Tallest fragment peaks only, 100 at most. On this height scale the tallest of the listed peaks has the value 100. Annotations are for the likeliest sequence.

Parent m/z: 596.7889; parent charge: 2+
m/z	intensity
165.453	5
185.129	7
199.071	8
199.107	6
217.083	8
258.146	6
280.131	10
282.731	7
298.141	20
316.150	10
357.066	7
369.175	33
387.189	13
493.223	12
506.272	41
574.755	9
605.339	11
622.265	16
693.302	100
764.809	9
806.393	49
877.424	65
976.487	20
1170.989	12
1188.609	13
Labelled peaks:
y3 +WC[+57.0215]K: 493.22
y4 +E: 622.27
y5 +A: 693.30
y6 +I: 806.39
y7 +A: 877.42
y8 +V: 976.49
b2 +ES: 217.08
b3 +V: 316.15
b4 +A: 387.19
b2-18: 199.07
b3-18: 298.14
b4-18: 369.18
int. AI: 185.13
int. SVA: 258.15
Possible identities:
* ESVAIAEWC[+57.0215]K (0.99)
Modified residues: carbamidomethylation on C9; Calculated monoisotopic mass: 1191.5594 Da; Precursor error: +3.2 ppm; Intensity explained: 74%; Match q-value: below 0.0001; Precursor neutral mass: 1191.563 Da; Residues the ladder does not order: E1-S2, W8-K10

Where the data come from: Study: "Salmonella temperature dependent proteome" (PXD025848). This one is from Salmonella enterica subsp. enterica serovar Typhimurium str. 14028S. Experimental condition: strain: 14028s (NCTC 12023); genotype: wild type; material: whole cell lysate; treatment: growth temperature 20 °C; medium: LB medium. For digestion, trypsin was used. Spectrometer: Q Exactive.